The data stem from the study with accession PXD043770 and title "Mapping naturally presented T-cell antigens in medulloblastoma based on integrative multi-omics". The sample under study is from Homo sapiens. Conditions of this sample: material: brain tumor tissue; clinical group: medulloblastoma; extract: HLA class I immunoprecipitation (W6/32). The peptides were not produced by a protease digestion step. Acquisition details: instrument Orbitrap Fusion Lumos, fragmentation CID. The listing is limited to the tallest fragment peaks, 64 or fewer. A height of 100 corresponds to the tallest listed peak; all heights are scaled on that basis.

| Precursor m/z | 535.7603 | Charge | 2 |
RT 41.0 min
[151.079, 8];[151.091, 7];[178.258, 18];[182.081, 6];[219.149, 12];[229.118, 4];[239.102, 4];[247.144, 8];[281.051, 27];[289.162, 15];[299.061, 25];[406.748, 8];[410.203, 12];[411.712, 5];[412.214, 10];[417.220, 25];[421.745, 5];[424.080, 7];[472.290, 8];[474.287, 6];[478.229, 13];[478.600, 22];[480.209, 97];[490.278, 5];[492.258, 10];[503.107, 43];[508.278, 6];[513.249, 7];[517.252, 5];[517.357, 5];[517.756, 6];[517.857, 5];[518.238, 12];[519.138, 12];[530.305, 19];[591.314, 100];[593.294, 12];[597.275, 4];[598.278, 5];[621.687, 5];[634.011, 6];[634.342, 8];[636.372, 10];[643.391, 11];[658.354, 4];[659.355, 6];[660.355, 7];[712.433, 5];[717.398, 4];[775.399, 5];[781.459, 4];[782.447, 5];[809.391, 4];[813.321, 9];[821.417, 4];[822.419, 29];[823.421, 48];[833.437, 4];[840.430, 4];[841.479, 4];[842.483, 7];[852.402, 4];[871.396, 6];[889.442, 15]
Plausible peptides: {"KEGYIPSNY": "99%"}
Mods: none
Calculated mass: 1069.5080 Da
Precursor error: -1.8 ppm
Intensity explained: 30%
Protein: Tyrosine-protein kinase HCK (HCK, P08631)
Residues: 124-132
Species: Homo sapiens
Stretches of unproven order: K1-Y4, P6-S7
Assignments: {"y1": 182.081, "b4": 478.229, "y4": 480.209, "b5": 591.314, "y5": 593.294, "b7": 775.399, "b8": 889.442}